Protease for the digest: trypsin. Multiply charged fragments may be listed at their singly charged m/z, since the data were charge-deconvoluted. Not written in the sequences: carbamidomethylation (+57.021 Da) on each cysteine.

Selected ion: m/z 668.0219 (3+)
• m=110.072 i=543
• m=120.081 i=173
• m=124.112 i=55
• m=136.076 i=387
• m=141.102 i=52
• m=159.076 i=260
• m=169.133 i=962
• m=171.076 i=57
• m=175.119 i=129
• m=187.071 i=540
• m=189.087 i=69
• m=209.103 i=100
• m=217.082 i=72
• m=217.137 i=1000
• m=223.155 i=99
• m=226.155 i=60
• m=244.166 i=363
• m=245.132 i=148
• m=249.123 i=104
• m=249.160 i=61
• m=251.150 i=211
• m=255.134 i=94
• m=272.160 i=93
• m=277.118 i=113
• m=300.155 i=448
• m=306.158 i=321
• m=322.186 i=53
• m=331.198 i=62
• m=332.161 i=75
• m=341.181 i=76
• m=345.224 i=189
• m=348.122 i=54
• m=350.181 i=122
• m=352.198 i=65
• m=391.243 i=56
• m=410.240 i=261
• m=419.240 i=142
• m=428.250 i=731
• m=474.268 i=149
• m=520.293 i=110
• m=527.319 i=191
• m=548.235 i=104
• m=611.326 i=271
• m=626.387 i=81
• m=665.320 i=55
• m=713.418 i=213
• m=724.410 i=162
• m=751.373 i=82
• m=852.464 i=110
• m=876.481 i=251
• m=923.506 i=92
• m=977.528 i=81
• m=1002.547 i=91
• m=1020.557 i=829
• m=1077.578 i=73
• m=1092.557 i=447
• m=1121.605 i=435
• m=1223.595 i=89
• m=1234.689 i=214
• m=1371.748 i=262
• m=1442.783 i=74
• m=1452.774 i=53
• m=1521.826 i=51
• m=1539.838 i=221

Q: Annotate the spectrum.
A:
175.119 y1 +R
345.224 y3 +GI
474.268 y4 +E
611.326 y5 +H
724.410 y6 +I
852.464 y7 +Q
923.506 y8 +A
1020.557 y9 +P
1121.605 y10 +T
1234.689 y11 +L
1371.748 y12 +H
1442.783 y13 +A
1539.838 y14 +P
187.071 b2 +DA
300.155 b3 +L
1002.547 y9-H2O
1521.826 y14-H2O
159.076 a2
272.160 a3
209.103 int AH
223.155 int HL-CO
251.150 int HL
306.158 int PAH
322.186 int AHL
332.161 int YPA
352.198 int HLT
410.240 int PAQI
419.240 int PAHL
110.072 immonium H
136.076 immonium Y

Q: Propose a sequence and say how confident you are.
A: {"DALYPAHLTPAQIHEGIR": 0.99}

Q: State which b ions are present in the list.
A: b2 and b3.

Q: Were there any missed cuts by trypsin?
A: Missed sites: 0.